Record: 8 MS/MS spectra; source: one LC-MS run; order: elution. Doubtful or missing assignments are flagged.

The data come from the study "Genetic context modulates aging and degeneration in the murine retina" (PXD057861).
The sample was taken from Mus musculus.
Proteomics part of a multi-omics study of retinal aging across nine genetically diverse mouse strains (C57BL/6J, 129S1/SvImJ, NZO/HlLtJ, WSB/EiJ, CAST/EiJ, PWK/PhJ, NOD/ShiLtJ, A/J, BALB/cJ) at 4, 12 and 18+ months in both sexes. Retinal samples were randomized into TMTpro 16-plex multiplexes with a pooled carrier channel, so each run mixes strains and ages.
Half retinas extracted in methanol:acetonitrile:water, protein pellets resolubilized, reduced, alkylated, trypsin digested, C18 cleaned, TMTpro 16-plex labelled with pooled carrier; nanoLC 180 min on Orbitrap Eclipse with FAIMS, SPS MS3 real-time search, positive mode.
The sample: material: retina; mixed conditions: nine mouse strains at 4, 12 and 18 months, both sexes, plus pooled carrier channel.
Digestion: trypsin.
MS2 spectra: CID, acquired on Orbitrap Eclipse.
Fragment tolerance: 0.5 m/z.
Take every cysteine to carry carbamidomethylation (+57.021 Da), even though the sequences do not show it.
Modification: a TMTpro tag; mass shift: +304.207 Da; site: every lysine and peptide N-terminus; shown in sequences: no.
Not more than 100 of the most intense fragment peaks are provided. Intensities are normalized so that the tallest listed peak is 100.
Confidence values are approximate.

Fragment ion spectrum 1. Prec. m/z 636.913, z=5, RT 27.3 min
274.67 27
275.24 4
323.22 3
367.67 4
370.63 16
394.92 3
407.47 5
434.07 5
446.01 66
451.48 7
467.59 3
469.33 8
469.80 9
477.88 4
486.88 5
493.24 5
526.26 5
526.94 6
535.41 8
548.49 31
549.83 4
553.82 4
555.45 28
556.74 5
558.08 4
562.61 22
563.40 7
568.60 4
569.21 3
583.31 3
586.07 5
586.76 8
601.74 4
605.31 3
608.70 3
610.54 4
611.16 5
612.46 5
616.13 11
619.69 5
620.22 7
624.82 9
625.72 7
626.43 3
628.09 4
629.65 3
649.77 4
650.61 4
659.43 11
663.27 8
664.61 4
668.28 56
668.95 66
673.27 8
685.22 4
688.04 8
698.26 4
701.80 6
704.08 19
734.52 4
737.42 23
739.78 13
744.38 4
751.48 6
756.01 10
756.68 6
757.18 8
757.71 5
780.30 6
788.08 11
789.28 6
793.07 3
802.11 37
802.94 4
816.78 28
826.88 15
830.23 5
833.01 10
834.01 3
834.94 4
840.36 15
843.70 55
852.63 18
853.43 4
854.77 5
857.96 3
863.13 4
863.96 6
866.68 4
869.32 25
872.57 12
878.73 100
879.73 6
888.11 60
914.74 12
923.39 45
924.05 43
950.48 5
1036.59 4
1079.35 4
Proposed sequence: TEQASEEHEQETAAPEHEGTHPK - 0.99
PTMs: only the fixed ones | Species: Mus musculus | Order not shown by the fragments: T1-E2, S5-E6, E7-E9, Q10-E11, P15-E16, H17-E18, G19-T20, P22-K23
Annotated peaks: 548.49 -> y2, 274.67 -> y2++, 843.70 -> y5, 555.45 -> y7++, 704.08 -> y10++, 739.78 -> y11++, 816.78 -> y19+++, 840.36 -> y20+++, 535.41 -> b2, 663.27 -> b3, 734.52 -> b4, 950.48 -> b6, 673.27 -> b9++, 802.11 -> b11++, 852.63 -> b12++, 888.11 -> b13++, 923.39 -> b14++, 833.01 -> b20+++, 878.73 -> b21+++, 668.28 -> y9++ or y3-NH3, 737.42 -> b10++ or b17+++

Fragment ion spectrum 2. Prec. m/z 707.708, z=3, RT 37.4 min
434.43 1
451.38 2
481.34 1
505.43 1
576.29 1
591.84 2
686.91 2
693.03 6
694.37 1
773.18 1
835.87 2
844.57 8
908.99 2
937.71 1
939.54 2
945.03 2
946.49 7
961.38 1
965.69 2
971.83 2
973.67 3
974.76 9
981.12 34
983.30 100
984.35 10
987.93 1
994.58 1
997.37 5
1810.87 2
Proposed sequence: EAAAQQQESATTQK + a sodium ion in place of a proton (+21.982 Da) (site open) - 0.40
Annotated peaks: 451.38 -> y1, 844.57 -> y13++

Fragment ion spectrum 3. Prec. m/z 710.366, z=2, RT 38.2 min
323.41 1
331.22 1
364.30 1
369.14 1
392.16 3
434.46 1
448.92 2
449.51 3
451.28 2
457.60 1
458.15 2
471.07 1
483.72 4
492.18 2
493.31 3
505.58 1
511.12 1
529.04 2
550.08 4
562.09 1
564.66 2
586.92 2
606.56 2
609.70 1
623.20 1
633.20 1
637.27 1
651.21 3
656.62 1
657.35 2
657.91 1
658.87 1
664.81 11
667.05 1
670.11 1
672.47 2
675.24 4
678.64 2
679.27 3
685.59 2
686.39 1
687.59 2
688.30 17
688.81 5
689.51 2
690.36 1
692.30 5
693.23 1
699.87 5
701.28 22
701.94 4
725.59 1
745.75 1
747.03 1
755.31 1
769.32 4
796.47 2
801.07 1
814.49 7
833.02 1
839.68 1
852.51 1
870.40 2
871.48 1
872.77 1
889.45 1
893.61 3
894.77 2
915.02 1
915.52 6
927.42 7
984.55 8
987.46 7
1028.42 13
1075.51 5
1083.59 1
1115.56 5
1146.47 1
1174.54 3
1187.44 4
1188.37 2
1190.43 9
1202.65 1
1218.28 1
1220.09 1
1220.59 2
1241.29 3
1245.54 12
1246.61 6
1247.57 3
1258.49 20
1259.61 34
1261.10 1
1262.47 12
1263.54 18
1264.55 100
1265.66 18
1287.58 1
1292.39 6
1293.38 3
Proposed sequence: STGTYTCVAR - 0.99
PTMs: only the fixed ones | Species: Mus musculus | Order not shown by the fragments: none
Annotated peaks: 769.32 -> y6, 870.40 -> y7, 927.42 -> y8, 1028.42 -> y9, 392.16 -> b1, 493.31 -> b2, 651.21 -> b4, 814.49 -> b5, 915.52 -> b6, 1075.51 -> b7, 1174.54 -> b8, 1245.54 -> b9, 796.47 -> b5-H2O, 701.28 -> parent-H2O++, 871.48 -> y7 iso1, 1246.61 -> b9 iso1

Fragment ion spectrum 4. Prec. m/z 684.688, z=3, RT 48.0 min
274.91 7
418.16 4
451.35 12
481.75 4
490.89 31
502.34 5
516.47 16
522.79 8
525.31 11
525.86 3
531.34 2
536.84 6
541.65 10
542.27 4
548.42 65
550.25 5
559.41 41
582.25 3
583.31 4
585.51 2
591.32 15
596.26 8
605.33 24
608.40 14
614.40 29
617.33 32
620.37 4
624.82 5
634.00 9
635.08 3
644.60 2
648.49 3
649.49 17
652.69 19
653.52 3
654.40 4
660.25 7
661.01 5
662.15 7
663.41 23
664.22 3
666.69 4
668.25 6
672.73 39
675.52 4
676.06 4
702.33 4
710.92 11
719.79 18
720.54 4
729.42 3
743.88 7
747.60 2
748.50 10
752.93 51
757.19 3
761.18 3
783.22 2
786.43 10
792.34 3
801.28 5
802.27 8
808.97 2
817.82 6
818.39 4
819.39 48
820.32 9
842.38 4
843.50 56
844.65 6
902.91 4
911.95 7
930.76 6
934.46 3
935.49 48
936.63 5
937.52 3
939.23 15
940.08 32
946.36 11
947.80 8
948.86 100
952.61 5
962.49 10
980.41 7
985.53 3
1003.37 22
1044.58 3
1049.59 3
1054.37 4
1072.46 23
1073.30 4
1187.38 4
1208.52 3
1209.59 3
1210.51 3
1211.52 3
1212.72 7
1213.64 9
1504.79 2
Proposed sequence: ILECDHHGGDYK - 0.99
PTMs: only the fixed ones | Order not shown by the fragments: E3-D5
Annotated peaks: 451.35 -> y1, 614.40 -> y2, 729.42 -> y3, 786.43 -> y4, 843.50 -> y5, 490.89 -> y6++, 559.41 -> y7++, 817.82 -> y11++, 531.34 -> b2, 935.49 -> b5, 1072.46 -> b6, 536.84 -> b6++, 1209.59 -> b7, 605.33 -> b7++, 634.00 -> b8++, 719.79 -> b10++, 962.49 -> y6-H2O, 710.92 -> b10-H2O++, 844.65 -> y5 iso1, 936.63 -> b5 iso1, 1073.30 -> b6 iso1

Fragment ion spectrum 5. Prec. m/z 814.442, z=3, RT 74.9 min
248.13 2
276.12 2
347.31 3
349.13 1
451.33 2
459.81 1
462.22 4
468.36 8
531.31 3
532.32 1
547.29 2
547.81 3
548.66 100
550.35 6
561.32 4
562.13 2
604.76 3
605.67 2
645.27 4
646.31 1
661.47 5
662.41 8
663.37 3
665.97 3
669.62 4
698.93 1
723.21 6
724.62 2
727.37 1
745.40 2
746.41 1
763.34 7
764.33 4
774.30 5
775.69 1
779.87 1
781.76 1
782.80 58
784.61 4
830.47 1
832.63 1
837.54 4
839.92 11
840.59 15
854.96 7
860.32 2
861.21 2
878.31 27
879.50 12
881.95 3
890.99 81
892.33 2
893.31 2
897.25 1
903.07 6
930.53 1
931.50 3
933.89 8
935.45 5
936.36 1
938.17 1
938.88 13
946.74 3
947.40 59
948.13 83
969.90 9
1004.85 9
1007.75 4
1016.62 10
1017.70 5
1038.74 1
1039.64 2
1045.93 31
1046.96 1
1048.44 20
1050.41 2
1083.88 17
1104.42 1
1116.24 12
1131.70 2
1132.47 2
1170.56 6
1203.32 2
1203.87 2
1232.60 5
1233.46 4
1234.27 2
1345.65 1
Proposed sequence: NIFVNGTTGEGLSLSVSERR via the M+1 peak - 0.35; alternatively NIFVN(+0.98)GTTGEGLSLSVSERR - 0.35; alternatively ETLLHEREILEENAERR - 0.10
Annotated peaks for the leading candidate: 547.29 -> y4, 1232.60 -> y11, 645.27 -> y12++, 1050.41 -> b7, 669.62 -> b10++, 947.40 -> b16++, 661.47 -> b3-H2O, 662.41 -> b3-NH3, 931.50 -> b6-H2O, 745.40 -> b12-H2O++, 663.37 -> b3-NH3 iso1, 1233.46 -> y11 iso1

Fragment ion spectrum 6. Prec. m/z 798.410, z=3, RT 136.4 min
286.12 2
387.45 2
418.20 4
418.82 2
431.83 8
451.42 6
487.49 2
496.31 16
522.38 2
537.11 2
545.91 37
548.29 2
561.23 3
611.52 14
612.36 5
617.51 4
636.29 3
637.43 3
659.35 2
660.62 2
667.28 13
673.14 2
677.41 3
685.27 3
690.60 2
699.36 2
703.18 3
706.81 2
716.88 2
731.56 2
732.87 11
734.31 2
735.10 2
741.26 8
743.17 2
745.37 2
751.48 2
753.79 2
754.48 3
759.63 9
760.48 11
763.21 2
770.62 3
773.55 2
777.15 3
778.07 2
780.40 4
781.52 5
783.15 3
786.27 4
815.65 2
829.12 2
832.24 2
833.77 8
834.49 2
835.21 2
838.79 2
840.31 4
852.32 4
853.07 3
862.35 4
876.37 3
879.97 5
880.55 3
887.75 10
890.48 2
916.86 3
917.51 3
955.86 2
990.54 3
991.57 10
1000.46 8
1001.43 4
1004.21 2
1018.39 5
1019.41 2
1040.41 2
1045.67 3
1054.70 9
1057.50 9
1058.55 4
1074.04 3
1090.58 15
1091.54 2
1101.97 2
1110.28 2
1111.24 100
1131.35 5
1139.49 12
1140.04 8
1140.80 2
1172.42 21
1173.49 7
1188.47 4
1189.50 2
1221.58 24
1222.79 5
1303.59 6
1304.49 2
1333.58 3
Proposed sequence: ITGTNAEVMPAQWEFQIGP - 0.99
PTMs: only the fixed ones | Order not shown by the fragments: T2-T4, N5-A6, P10-Q12, W13-E14
Annotated peaks: 561.23 -> y5, 876.37 -> y7, 1172.42 -> y10, 1303.59 -> y11, 418.20 -> b1, 677.41 -> b4, 431.83 -> b6++, 991.57 -> b7, 496.31 -> b7++, 1090.58 -> b8, 545.91 -> b8++, 1221.58 -> b9, 611.52 -> b9++, 759.63 -> b12++, 990.54 -> b15++, 1054.70 -> b16++, 1111.24 -> b17++, 1139.49 -> b18++, 1057.50 -> y9-H2O, 1058.55 -> y9-H2O iso1, 1091.54 -> b8 iso1, 1173.49 -> y10 iso1, 1304.49 -> y11 iso1

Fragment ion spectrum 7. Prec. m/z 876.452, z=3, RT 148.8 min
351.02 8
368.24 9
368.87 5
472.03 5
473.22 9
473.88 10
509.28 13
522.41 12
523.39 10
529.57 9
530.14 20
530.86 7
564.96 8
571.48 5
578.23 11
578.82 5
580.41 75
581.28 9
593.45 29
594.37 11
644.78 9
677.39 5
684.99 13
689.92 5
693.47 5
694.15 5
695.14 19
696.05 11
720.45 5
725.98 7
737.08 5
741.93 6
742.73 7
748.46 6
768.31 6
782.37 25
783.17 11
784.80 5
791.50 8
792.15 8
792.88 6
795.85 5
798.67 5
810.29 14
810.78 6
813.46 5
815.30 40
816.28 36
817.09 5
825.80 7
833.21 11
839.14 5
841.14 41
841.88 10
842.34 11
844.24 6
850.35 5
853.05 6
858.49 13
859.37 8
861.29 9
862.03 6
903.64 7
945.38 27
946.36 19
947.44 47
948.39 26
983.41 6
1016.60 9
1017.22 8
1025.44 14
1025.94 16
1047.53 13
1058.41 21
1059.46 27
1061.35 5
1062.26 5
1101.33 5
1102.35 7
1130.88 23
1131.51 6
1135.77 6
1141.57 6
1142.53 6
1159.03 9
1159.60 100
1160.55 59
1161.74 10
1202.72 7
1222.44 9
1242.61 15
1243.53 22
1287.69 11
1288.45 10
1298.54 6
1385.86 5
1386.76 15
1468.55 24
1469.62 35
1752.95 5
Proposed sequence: NDTFYLTPEPVVAPNSPIWY - 0.90
PTMs: only the fixed ones | Species: Mus musculus | Order not shown by the fragments: N1-F4, P8-E9, A13-S16, P17-I18, W19-Y20
Annotated peaks: 368.24 -> y2, 578.23 -> y4, 947.44 -> y8, 1242.61 -> y11, 782.37 -> b4, 945.38 -> b5, 473.22 -> b5++, 1058.41 -> b6, 1159.60 -> b7, 580.41 -> b7++, 741.93 -> b10++, 791.50 -> b11++, 841.14 -> b12++, 1025.94 -> b16++, 1130.88 -> b18++, 1141.57 -> b7-H2O, 1142.53 -> b7-NH3, 1016.60 -> b16-H2O++, 783.17 -> b4 iso1, 946.36 -> b5 iso1, 948.39 -> y8 iso1, 1160.55 -> b7 iso1

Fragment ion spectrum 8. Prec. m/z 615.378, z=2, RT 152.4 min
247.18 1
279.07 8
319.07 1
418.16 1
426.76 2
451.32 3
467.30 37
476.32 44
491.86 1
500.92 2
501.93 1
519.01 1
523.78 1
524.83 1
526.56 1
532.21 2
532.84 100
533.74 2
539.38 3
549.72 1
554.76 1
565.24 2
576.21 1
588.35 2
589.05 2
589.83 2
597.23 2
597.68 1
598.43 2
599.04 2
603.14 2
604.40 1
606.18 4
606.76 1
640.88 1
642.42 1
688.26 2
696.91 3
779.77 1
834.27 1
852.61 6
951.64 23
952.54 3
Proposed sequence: LGIYTVLF - 0.60
Annotated peaks: 279.07 -> y2, 852.61 -> b5, 951.64 -> b6, 952.54 -> b6 iso1